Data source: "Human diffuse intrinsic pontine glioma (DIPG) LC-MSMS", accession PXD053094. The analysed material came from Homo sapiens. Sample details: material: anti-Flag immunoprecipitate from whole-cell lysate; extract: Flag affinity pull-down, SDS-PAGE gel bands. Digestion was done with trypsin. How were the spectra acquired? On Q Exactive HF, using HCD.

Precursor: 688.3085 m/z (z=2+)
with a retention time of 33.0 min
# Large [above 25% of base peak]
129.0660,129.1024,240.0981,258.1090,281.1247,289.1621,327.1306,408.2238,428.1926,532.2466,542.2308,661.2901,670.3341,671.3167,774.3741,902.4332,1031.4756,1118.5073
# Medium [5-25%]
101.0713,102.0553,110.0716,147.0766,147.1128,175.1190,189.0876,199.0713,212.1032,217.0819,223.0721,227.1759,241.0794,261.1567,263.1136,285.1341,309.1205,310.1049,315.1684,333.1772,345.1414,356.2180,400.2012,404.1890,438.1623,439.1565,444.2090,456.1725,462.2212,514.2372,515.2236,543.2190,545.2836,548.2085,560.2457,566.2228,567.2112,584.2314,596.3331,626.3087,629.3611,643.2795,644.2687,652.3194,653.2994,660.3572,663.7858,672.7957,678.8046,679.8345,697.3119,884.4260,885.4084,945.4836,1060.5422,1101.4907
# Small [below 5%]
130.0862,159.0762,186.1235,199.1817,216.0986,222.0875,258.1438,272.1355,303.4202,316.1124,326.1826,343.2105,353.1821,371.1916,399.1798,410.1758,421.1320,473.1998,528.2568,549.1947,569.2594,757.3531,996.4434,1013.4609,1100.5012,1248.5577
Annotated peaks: 175.1190 y1, 289.1621 y2, 404.1890 y3, 532.2466 y4, 661.2901 y5, 774.3741 y6, 902.4332 y7, 1031.4756 y8, 1118.5073 y9, 258.1090 b2, 345.1414 b3, 272.1355 y2-NH3, 514.2372 y4-H2O, 515.2236 y4-NH3, 643.2795 y5-H2O, 644.2687 y5-NH3, 757.3531 y6-NH3, 884.4260 y7-H2O, 885.4084 y7-NH3, 1013.4609 y8-H2O, 1100.5012 y9-H2O, 1101.4907 y9-NH3, 240.0981 b2-H2O, 241.0794 b2-NH3, 327.1306 b3-H2O, 456.1725 b4-H2O, 584.2314 b5-H2O, 697.3119 b6-H2O, 102.0553 a1, 189.0876 int(SE-CO), 199.0713 int(SE-H2O), 216.0986 int(QS), 217.0819 int(SE), 353.1821 int(EQL-H2O), 371.1916 int(EQL), 473.1998 int(QSEQ), 101.0713 Q immonium
Match: EQSEQLEQDNR, very strong
Mods: none | Formula: C53H86N18O25 | Calculated monoisotopic mass: 1374.6012 Da | Error: +0.9 ppm | Bonds covered: 9 of 10 | Protein match: Histone-lysine N-methyltransferase, H3 lysine-79 specific (DOT1L, Q8TEK3) | Protein positions: 580-590 | Species: Homo sapiens | Observed mass: 1374.602 Da